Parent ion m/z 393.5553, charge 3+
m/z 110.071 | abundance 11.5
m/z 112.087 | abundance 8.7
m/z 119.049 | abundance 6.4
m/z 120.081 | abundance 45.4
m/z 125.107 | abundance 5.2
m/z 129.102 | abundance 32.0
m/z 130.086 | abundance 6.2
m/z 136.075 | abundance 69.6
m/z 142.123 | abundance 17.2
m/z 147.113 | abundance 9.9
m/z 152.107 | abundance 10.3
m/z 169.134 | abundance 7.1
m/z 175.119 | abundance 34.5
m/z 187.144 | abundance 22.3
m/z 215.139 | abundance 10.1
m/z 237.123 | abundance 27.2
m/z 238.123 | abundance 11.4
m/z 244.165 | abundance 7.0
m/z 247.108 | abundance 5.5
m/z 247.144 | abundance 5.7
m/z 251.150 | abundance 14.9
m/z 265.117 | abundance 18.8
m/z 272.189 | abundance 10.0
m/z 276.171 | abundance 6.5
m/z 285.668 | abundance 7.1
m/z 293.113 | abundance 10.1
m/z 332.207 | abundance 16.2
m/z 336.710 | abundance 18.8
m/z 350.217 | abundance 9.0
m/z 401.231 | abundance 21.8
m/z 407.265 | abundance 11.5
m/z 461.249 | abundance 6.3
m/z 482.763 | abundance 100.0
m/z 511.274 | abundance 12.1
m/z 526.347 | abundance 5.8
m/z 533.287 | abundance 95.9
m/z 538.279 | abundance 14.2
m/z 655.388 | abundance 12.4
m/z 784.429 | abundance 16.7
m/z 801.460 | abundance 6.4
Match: LTYEEVLRR (very high)
Modifications: none
Elemental formula: C52H87N15O16
Error: -1.2 ppm
Bond coverage: 6 of 8
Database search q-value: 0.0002
Order not shown by the fragments: V6-R8
Annotation:
m/z 110.071 | abundance 11.5 | annotation ?
m/z 112.087 | abundance 8.7 | annotation Imm-R-NH3
m/z 119.049 | abundance 6.4 | annotation ?
m/z 120.081 | abundance 45.4 | annotation ?
m/z 125.107 | abundance 5.2 | annotation ?
m/z 129.102 | abundance 32.0 | annotation ?
m/z 130.086 | abundance 6.2 | annotation ?
m/z 136.075 | abundance 69.6 | annotation Imm-Y
m/z 142.123 | abundance 17.2 | annotation ?
m/z 147.113 | abundance 9.9 | annotation ?
m/z 152.107 | abundance 10.3 | annotation ?
m/z 169.134 | abundance 7.1 | annotation ?
m/z 175.119 | abundance 34.5 | annotation y1
m/z 187.144 | abundance 22.3 | annotation a2
m/z 215.139 | abundance 10.1 | annotation b2
m/z 237.123 | abundance 27.2 | annotation internal TY-CO
m/z 238.123 | abundance 11.4 | annotation ?
m/z 244.165 | abundance 7.0 | annotation ?
m/z 247.108 | abundance 5.5 | annotation internal TY-H2O
m/z 247.144 | abundance 5.7 | annotation ?
m/z 251.150 | abundance 14.9 | annotation ?
m/z 265.117 | abundance 18.8 | annotation internal TY
m/z 272.189 | abundance 10.0 | annotation y4++
m/z 276.171 | abundance 6.5 | annotation ?
m/z 285.668 | abundance 7.1 | annotation ?
m/z 293.113 | abundance 10.1 | annotation internal YE
m/z 332.207 | abundance 16.2 | annotation ?
m/z 336.710 | abundance 18.8 | annotation y5++
m/z 350.217 | abundance 9.0 | annotation ?
m/z 401.231 | abundance 21.8 | annotation y6++
m/z 407.265 | abundance 11.5 | annotation ?
m/z 461.249 | abundance 6.3 | annotation ?
m/z 482.763 | abundance 100.0 | annotation y7++
m/z 511.274 | abundance 12.1 | annotation ?
m/z 526.347 | abundance 5.8 | annotation y4-NH3
m/z 533.287 | abundance 95.9 | annotation y8++
m/z 538.279 | abundance 14.2 | annotation ?
m/z 655.388 | abundance 12.4 | annotation y5-NH3
m/z 784.429 | abundance 16.7 | annotation y6-NH3
m/z 801.460 | abundance 6.4 | annotation y6

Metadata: Digestion of the proteins employed trypsin. The experiment used Q Exactive HF-X as its mass spectrometer.